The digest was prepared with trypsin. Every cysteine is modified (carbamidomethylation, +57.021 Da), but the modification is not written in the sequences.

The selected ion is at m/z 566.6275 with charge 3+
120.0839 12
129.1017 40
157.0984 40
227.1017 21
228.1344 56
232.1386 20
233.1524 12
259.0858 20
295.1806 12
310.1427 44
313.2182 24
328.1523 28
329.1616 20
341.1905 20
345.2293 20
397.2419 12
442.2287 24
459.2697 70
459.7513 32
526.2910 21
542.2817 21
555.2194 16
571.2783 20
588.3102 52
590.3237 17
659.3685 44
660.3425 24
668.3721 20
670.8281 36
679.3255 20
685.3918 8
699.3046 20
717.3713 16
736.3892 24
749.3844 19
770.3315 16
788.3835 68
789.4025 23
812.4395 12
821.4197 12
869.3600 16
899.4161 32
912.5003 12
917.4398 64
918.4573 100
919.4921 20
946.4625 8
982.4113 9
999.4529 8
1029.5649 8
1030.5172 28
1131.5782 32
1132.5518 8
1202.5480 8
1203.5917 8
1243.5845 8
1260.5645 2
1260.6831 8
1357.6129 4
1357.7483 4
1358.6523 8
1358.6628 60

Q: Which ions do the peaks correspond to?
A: 232.14 -> y2; 345.23 -> y3; 459.27 -> y4; 588.31 -> y5; 788.38 -> y7; 917.44 -> y8; 1030.52 -> y9; 1131.58 -> y10; 679.33 -> y12++; 157.10 -> b2; 228.13 -> b3; 668.37 -> b7; 571.28 -> y5-NH3; 899.42 -> y8-H2O; 1243.58 -> y11-NH3; 670.83 -> y12-NH3++; 129.10 -> a2; 227.10 -> internal-PE; 310.14 -> internal-PET-H2O; 328.15 -> internal-PET

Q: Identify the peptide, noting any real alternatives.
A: GVALPETIEEAENLGR (high, 99%)

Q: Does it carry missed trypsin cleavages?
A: No, none.

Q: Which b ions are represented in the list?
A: b2, b3 and b7.

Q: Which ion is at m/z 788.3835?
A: The identity of the m/z 788.3835 peak is y7: the last 7 residues (EAENLGR), charge 1+.

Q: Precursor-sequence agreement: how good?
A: Theory gives m/z 566.6283; the error is then -1.5 ppm.